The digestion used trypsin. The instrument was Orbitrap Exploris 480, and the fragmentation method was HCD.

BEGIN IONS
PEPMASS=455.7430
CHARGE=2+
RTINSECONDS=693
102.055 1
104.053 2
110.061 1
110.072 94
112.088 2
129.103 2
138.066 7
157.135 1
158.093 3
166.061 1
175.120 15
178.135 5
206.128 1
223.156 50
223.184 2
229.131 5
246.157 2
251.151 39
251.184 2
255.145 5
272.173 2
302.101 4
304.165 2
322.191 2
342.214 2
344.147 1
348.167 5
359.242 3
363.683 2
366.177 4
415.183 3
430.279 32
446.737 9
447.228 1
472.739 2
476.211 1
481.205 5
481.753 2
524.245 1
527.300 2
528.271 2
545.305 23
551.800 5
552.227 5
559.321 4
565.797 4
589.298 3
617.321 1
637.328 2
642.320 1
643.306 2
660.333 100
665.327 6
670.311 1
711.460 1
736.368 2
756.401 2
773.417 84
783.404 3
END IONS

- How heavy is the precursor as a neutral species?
  Evaluating 2 × (m/z − 1.00728) gives 909.471 Da.

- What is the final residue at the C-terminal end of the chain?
  Arginine [R].

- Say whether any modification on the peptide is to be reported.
  No reportable modification.

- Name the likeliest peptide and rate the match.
  HLDDALAR
Certainty: firm

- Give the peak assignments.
  110.072,immonium H
112.088,immonium R-NH3
158.093,y1-NH3
175.120,y1
223.156,a2
229.131,y2-NH3
246.157,y2
251.151,b2
302.101,int(DDA)
342.214,y3-NH3
344.147,int(LDD)
348.167,b3-H2O
359.242,y3
366.177,b3
415.183,int(LDDA)
430.279,y4
446.737,prec-H2O²⁺
447.228,prec-NH3²⁺
481.205,b4
527.300,y5-H2O
545.305,y5
637.328,a6
642.320,y6-H2O
643.306,y6-NH3
660.333,y6
665.327,b6
736.368,b7
773.417,y7

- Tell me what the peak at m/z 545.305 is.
  The ion y5 accounts for m/z 545.305: the last 5 residues (DALAR), charge 1+.

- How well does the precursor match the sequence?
  Computed m/z 455.7407, giving +5.1 ppm error.

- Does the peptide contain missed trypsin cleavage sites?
  No missed sites.

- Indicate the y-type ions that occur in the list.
  y1, y2, y3, y4, y5, y6 and y7.